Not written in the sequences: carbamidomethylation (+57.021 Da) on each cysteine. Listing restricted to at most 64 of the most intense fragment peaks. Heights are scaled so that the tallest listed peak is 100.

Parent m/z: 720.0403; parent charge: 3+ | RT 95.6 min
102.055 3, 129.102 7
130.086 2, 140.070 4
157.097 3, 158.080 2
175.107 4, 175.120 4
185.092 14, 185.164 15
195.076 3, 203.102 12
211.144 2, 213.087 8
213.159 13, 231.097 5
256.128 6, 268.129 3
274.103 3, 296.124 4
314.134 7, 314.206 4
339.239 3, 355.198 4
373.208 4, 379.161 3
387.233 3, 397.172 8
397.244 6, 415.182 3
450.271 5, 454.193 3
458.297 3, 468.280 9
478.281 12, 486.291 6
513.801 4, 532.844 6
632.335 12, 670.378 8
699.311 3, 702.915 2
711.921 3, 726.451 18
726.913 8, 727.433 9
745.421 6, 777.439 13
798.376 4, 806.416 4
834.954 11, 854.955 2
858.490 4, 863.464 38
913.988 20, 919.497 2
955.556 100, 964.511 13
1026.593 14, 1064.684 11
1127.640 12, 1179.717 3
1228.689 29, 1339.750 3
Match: ETTTGDTLCDPLKPVILER (prob. 0.99)
Molecular formula: C92H156N24O33S | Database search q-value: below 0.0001 | Measured neutral mass: 2157.099 Da
Peaks accounted for: 863.464: y15(2+); 913.988: y16(2+); 726.451: y6; 964.511: y17(2+); 777.439: y13(2+); 203.102: a2; 1064.684: y9; 834.954: y14(2+); 726.913: y12(2+); 670.378: y11(2+); 213.087: b2-18; 314.134: b3-18; 532.844: y9(2+); 231.097: b2; 175.120: y1; 274.103: int TGD; 415.182: b4-18; 102.055: a1; 1179.717: y10; 1339.750: y11; 339.239: int PLK; 854.955: y15-17(2+)
Probably co-isolated: IVTTAPLIGEAISR [z=2] - 213.159: b2; 314.206: b3; 486.291: b5; 632.335: y6; 745.421: y7; 955.556: y9; 1026.593: y10; 1127.640: y11; 1228.689: y12

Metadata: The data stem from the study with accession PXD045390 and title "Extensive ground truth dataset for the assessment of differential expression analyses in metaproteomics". Digestion of the proteins employed trypsin. Instrument: Orbitrap Exploris 480 (fragmentation by HCD).